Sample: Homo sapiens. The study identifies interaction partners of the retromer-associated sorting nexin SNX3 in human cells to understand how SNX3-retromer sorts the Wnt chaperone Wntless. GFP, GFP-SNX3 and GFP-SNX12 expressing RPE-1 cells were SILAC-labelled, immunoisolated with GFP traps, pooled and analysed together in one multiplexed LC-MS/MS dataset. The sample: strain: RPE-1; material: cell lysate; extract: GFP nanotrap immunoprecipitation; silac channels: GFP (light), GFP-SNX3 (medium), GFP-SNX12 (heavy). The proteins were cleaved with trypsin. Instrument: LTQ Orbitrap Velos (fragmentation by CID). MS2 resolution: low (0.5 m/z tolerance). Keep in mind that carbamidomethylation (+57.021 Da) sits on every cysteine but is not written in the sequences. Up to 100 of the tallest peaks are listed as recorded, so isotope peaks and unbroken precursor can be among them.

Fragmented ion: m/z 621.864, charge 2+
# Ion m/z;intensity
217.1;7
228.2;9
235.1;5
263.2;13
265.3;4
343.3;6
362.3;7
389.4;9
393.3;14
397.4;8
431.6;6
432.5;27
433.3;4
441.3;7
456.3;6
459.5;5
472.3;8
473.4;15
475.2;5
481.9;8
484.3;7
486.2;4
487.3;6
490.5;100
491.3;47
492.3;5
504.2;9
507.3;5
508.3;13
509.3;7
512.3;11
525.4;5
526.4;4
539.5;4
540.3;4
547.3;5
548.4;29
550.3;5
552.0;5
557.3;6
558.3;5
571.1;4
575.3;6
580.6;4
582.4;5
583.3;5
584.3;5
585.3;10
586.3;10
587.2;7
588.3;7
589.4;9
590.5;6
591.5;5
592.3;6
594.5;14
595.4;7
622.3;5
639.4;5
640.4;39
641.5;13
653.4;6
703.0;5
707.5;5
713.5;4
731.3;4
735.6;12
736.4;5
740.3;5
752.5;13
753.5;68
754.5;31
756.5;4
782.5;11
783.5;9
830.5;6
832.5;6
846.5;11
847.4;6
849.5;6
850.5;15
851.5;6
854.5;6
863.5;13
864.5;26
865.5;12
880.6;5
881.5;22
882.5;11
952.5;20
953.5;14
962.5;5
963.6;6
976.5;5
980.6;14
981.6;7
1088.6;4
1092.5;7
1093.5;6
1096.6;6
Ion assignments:
ion	m/z
y3	393.3
y4	508.3
y5	640.4
y6	753.5
y7	881.5
y8	980.6
y8 2+	490.5
y9 2+	548.4
b2	263.2
b3	362.3
b7	850.5
b9	1092.5
y7-H2O	863.5
y7-NH3	864.5
b4-H2O	472.3
b5-H2O	585.3
b5-NH3	586.3
b7-H2O	832.5
a2	235.1
a6	707.5
b6 or y6-H2O	735.6
y5 isotope	641.5
y6 isotope	754.5
b7 isotope	851.5
y7-NH3 isotope	865.5
y7 isotope	882.5
y8 isotope	981.6
b9 isotope	1093.5
Top candidate: FDVQLK[Label:2H(4)]DLEK[Label:2H(4)]
Match confidence: 99%
Chemical formula: C56H83[2H]8N13O18
Calculated monoisotopic mass: 1241.7107 Da
Intensity explained: 49%
Bond coverage: 8 of 9
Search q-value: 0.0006